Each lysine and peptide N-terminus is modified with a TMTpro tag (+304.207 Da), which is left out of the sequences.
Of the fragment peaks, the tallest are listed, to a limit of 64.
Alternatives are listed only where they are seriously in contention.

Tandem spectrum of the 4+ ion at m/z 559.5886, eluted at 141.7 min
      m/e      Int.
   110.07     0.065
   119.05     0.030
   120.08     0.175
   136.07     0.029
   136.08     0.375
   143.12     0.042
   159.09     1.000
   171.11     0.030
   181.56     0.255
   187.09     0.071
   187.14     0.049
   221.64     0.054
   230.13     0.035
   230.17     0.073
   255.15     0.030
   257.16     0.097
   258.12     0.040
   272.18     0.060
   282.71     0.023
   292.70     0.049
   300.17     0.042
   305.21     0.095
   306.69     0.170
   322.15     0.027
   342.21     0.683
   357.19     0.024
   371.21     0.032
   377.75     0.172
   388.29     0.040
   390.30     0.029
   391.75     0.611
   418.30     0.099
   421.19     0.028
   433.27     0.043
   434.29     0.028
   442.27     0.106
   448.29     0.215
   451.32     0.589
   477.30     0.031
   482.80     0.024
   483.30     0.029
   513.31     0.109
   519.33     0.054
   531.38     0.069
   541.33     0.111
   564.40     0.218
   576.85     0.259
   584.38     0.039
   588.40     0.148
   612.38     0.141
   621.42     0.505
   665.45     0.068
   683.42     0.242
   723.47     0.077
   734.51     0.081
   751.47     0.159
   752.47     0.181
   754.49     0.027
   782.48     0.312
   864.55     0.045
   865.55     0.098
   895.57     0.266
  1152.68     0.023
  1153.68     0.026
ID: HAVAVIWAYWLGLK
Confidence: 0.99
Alternatives: -
PTMs: only the fixed ones; Formula: C98[13C]14H169N21[15N]4O22; Precursor mass error: +1.2 ppm; Backbone bonds with an ion: 12 of 13; Source protein: Unconventional myosin-Ib (MYO1B, O43795); Residues: 839-852; Taxon: Homo sapiens; Order taken from the database: Y9-W10
Peaks accounted for: 110.07 = imm(H) | 136.08 = imm(Y) | 143.12 = internal AV-28 | 159.09 = imm(W) | 171.11 = internal AV | 221.64 = b1^2 | 230.13 = internal WA-28 | 257.16 = b2^2 | 258.12 = internal WA | 272.18 = internal IW-28 | 282.71 = y2^2 | 300.17 = internal IW | 305.21 = cleaved tag | 306.69 = b3^2 | 342.21 = b4^2 | 357.19 = internal WLG | 371.21 = internal IWA | 391.75 = b5^2 | 421.19 = internal WAY | 434.29 = y1-17 | 442.27 = b1 | 448.29 = b6^2 | 451.32 = y1 | 513.31 = b2 | 541.33 = b7^2 | 564.40 = y2 | 576.85 = b8^2 | 584.38 = a3 | 612.38 = b3 | 621.42 = y3 | 683.42 = b4 | 734.51 = y4 | 754.49 = a5 | 782.48 = b5 | 895.57 = b6 | 1152.68 = b8 | 1153.68 = b8+i

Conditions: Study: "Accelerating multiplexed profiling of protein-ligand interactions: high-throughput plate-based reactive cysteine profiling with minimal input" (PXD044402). The sample originates from Homo sapiens. The sample: strain: HEK293T; material: cell lysate; extract: DBIA-labelled cysteine peptides, streptavidin enrichment. Protein cleavage by trypsin. Precursors were fragmented using HCD; instrument: Orbitrap Eclipse.